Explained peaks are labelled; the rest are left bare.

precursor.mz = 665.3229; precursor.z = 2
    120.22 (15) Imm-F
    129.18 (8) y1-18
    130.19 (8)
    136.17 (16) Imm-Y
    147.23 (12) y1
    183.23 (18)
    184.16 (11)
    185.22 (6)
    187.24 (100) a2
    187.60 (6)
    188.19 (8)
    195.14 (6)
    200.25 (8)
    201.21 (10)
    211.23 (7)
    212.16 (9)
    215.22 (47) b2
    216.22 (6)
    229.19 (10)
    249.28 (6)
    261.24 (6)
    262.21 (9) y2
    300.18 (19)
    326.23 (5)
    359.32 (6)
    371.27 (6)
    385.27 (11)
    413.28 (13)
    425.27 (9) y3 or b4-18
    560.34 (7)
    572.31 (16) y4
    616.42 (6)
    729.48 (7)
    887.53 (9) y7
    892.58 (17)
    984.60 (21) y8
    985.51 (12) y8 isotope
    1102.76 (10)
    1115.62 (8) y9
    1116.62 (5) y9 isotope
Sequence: TIMPSDIFYDK (0.99)
Mods: none; Chemical formula: C61H92N12O19S; Theoretical neutral mass: 1328.6322 Da; Precursor mass error: -0.7 ppm; Backbone bonds with an ion: 6 of 10; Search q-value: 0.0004; Species: Apis mellifera; Measured neutral mass: 1328.631 Da

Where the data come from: Taxon: Apis mellifera. Recorded for this sample: material: hemocytes; extract: cell-surface tryptic shaving peptides. Protein cleavage by trypsin. The mass spectrometer used was Orbitrap Exploris 240, with HCD as the fragmentation method. Fragment masses are of low resolution, good to about 0.5 m/z.